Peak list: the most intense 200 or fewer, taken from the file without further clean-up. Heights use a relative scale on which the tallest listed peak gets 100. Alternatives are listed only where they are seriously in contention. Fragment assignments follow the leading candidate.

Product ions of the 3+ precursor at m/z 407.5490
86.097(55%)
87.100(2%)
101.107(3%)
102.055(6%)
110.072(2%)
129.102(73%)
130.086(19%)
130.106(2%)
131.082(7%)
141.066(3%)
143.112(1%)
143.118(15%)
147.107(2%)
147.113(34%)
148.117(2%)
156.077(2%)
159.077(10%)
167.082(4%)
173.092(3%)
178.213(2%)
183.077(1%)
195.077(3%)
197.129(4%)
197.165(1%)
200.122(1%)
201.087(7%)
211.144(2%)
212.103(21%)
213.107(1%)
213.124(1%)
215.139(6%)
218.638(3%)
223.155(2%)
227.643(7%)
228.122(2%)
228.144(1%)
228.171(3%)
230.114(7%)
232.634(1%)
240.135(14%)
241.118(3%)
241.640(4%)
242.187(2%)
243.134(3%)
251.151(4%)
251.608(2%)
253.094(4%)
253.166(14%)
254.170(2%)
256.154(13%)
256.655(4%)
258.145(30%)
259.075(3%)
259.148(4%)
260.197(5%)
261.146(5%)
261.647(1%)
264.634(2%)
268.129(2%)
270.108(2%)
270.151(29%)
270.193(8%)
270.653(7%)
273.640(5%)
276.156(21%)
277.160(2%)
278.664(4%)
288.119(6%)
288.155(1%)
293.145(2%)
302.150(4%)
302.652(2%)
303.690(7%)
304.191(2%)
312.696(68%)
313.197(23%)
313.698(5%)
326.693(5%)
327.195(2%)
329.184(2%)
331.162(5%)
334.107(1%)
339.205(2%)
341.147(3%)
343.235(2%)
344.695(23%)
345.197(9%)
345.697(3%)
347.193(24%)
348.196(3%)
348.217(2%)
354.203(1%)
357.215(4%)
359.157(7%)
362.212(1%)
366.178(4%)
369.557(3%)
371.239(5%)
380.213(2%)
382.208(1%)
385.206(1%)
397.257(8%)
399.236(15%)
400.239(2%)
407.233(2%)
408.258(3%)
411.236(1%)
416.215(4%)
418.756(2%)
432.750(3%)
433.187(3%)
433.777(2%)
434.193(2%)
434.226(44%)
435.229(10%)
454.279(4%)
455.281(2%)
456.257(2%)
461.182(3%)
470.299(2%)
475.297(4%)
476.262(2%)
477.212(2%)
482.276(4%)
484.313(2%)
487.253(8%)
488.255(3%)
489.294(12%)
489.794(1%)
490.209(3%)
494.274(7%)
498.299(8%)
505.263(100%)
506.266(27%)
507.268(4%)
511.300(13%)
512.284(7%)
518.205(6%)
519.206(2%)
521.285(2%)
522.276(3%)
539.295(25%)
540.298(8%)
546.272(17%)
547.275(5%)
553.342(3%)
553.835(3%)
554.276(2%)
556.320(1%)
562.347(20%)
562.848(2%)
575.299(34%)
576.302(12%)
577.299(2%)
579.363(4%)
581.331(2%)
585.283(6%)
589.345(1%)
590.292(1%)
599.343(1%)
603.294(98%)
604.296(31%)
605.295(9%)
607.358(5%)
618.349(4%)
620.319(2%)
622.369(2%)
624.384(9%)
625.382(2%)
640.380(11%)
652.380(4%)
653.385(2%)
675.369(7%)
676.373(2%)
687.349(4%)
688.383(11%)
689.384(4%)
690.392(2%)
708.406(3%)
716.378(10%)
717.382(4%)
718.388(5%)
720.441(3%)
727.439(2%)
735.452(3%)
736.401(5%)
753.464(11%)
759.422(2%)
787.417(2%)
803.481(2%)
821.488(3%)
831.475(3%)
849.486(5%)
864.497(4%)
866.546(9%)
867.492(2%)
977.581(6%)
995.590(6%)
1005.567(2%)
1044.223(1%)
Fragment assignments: imm. L/I = 86.097, imm. L/I isotope = 87.100, imm. K = 101.107, imm. E = 102.055, y1-H2O = 129.102, y1-NH3 = 130.086, y1-H2O isotope = 130.106, internal AS-CO = 131.082, internal AS-H2O = 141.066, y1 = 147.113, y1 isotope = 148.117, internal AS = 159.077, internal AE-CO = 173.092, internal AE-H2O = 183.077, b3++ = 200.122, internal AE = 201.087, internal ASA-H2O = 212.103, internal ASA-H2O isotope = 213.107, internal ASA = 230.114, b2-NH3 = 253.166, b2-NH3 isotope = 254.170, y2-H2O = 258.145, y2-H2O isotope = 259.148, b4-H2O++ = 264.634, internal SAE-H2O = 270.108, b2 = 270.193, b4++ = 273.640, y2 = 276.156, y2 isotope = 277.160, internal SAE = 288.119, b5-H2O++ = 293.145, b5++ = 302.150, b5++ isotope = 302.652, y3-H2O = 329.184, internal EM(ox)G = 334.107, y3 = 347.193, y3 isotope = 348.196, internal ASAE = 359.157, a3 = 371.239, b3-NH3 = 382.208, b7-H2O++ = 385.206, b3 = 399.236, b3 isotope = 400.239, y4-H2O = 416.215, internal REM(ox) = 433.187, internal REM(ox) isotope = 434.193, y4 = 434.226, y4 isotope = 435.229, b4-CH4SO = 482.276, y5-H2O = 487.253, y5-H2O isotope = 488.255, internal REM(ox)G = 490.209, y5 = 505.263, y5 isotope = 506.266, y5 2nd isotope = 507.268, y10-CH4SO++ = 522.276, b5-CH4SO = 539.295, b5-CH4SO isotope = 540.298, b4 = 546.272, b4 isotope = 547.275, y10++ = 554.276, a5 = 575.299, a5 isotope = 576.302, a5 2nd isotope = 577.299, b5-H2O = 585.283, b5 = 603.294, b5 isotope = 604.296, b5 2nd isotope = 605.295, y6 = 618.349, b6-CH4SO = 652.380, b6-CH4SO isotope = 653.385, y7 = 675.369, y7 isotope = 676.373, a6 = 688.383, a6 isotope = 689.384, a6 2nd isotope = 690.392, b6 = 716.378, b6 isotope = 717.382, a7 = 759.422, b7 = 787.417
Leading candidate: LREM(ox)GIASAEK, 0.99
Modified residues: oxidation on M4
Calculated monoisotopic mass: 1219.6231 Da
Backbone bonds with an ion: 10 of 10
Measured neutral mass: 1219.625 Da

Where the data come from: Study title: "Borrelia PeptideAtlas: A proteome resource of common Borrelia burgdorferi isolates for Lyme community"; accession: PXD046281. The sample is from Borreliella burgdorferi. Experimental condition: run type: fraction series; strain: B31-5A4; extract: total proteome, high pH reversed-phase fractionation; fraction: fraction 12.